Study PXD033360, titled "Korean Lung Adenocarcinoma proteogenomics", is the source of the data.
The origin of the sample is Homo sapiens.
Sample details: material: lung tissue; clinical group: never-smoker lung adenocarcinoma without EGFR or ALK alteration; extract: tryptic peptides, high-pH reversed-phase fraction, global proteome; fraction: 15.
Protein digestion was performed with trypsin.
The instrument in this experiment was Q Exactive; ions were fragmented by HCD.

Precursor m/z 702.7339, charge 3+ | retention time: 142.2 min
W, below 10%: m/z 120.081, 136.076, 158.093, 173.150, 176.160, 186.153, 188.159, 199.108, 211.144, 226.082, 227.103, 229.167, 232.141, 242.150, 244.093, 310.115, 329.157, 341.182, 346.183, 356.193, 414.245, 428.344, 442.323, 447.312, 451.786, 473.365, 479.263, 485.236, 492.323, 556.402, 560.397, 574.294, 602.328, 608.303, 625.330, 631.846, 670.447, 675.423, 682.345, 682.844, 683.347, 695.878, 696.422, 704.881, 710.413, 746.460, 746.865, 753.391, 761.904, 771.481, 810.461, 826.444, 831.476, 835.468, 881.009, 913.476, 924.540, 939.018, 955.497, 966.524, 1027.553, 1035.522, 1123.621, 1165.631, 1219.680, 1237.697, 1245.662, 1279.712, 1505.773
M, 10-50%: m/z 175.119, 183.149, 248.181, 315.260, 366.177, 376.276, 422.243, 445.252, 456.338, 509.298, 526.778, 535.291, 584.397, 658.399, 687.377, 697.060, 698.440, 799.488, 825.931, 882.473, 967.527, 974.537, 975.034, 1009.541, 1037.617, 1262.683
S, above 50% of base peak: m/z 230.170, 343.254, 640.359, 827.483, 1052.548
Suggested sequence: (+229.16)-ILQNEPLPERLEVNGR, 99%
PTMs: a TMT 6/10/11-plex tag on the N-terminus
Molecular formula: C89[13C]4H157N26[15N]O28
Theoretical neutral mass: 2105.1796 Da
Explained intensity: 74%
Bonds covered: 14 of 15
Protein's organism: Homo sapiens
Order not shown by the fragments: P8-E9
Annotated peaks: 158.09 (y1-NH3+), 175.12 (y1+), 183.15 (int(PL-CO)), 199.11 (int(EP-CO)), 211.14 (int(PL)), 226.08 (int(NE-H2O)), 227.10 (int(EP)), 230.17 (tag ion), 232.14 (y2+), 242.15 (int(LQ)), 244.09 (int(NE)), 315.26 (a1+), 329.16 (y3-NH3+), 343.25 (b1+), 346.18 (y3+), 356.19 (int(LQN)), 422.24 (y7++), 428.34 (a2+), 445.25 (y4+), 456.34 (b2+), 485.24 (int(LQNE)), 526.78 (y9-NH3++), 535.29 (y9++), 556.40 (a3+), 574.29 (y5+), 584.40 (b3+), 625.33 (int(PERLE)), 631.85 (y11-NH3++), 640.36 (y11++), 670.45 (a4+), 687.38 (y6+), 695.88 (y12-H2O++), 697.06 (prec-NH3+++), 698.44 (b4+), 704.88 (y12++), 710.41 (b10++), 753.39 (y13-NH3++), 761.90 (y13++), 799.49 (a5+), 810.46 (b5-NH3+), 825.93 (y14++), 827.48 (b5+), 831.48 (b12++), 881.01 (b13++), 882.47 (y15++), 924.54 (b6+), 955.50 (y8-NH3+), 1037.62 (b7+), 1052.55 (y9-NH3+), 1165.63 (y10-NH3+), 1262.68 (y11-NH3+), 1279.71 (y11+), 1505.77 (y13-NH3+)